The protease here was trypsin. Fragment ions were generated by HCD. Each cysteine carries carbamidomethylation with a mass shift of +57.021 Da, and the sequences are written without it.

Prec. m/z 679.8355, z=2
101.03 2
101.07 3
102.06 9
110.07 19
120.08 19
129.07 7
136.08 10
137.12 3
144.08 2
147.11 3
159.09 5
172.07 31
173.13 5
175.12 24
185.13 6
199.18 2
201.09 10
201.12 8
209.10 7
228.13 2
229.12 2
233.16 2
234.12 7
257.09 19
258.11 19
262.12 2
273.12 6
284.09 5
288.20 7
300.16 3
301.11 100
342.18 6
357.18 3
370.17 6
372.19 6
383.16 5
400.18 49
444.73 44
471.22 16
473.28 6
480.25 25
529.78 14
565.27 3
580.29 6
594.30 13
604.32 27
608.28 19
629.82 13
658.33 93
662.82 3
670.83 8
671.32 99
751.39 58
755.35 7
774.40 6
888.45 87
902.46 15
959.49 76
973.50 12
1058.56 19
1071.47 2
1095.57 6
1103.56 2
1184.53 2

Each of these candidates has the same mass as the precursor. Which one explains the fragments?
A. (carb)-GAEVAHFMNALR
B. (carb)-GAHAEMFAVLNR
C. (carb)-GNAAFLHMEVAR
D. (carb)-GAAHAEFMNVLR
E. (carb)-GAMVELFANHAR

Selected: A, (carb)-GAEVAHFMNALR.

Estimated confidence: firm, 99%
Peak labels: {"b3": 301.11, "precursor-NH3++": 671.32, "y7": 888.45, "y8": 959.49, "y6": 751.39, "b4": 400.18, "y7++": 444.73, "b2": 172.07, "y5": 604.32, "y8++": 480.25, "y1": 175.12, "imm. F": 120.08, "b6": 608.28, "y9": 1058.56, "imm. H": 110.07, "b5": 471.22, "y9++": 529.78, "y10++": 594.30, "y11++": 629.82, "internal-AE": 201.09, "imm. E": 102.06, "precursor-H2O++": 670.83, "internal-EV-CO": 201.12, "internal-AH": 209.10, "b7": 755.35, "y2": 288.20, "y4": 473.28, "a4": 372.19, "a3": 273.12, "internal-AL": 185.13, "a6": 580.29, "internal-AEV": 300.16, "a2": 144.08, "internal-EV": 229.12, "b10": 1071.47, "b1": 101.03}